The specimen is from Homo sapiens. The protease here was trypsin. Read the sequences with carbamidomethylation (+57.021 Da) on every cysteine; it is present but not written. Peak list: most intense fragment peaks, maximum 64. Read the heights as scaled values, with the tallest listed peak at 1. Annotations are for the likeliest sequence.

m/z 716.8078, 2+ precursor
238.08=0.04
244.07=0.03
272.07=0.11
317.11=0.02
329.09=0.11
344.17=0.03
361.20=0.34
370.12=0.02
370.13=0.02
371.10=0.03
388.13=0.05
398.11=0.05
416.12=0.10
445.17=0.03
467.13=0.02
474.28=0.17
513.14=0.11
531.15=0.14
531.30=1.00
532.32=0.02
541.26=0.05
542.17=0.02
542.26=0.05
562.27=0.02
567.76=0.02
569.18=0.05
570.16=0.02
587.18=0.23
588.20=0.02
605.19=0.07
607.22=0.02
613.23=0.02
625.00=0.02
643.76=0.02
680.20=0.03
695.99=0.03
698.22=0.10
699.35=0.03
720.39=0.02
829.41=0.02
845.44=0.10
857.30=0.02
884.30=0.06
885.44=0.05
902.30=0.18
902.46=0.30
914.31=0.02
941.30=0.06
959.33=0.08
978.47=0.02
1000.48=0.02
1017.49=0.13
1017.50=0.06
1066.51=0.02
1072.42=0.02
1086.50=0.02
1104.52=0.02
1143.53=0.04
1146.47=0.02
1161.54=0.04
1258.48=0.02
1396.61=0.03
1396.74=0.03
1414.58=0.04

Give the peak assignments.
a2 at 244.07, b2 at 272.07, int GSDG at 317.11, b3 at 329.09, y2-NH3 at 344.17, y2 at 361.20, a4 at 388.13, b4-H2O at 398.11, b4 at 416.12, y3 at 474.28, b5-H2O at 513.14, b5 at 531.15, y4 at 531.30, b6-H2O at 570.16, b7-H2O at 698.22, y6 at 845.44, b8-H2O at 884.30, y7-NH3 at 885.44, b8 at 902.30, y7 at 902.46, b9 at 959.33, y8-NH3 at 1000.48, y8 at 1017.49, b10 at 1072.42, y9-H2O at 1086.50, y9 at 1104.52, y10-H2O at 1143.53, y10 at 1161.54, b11 at 1258.48

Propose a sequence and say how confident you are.
#1 (-17.03)-QCGSDGQWGLWR	0.99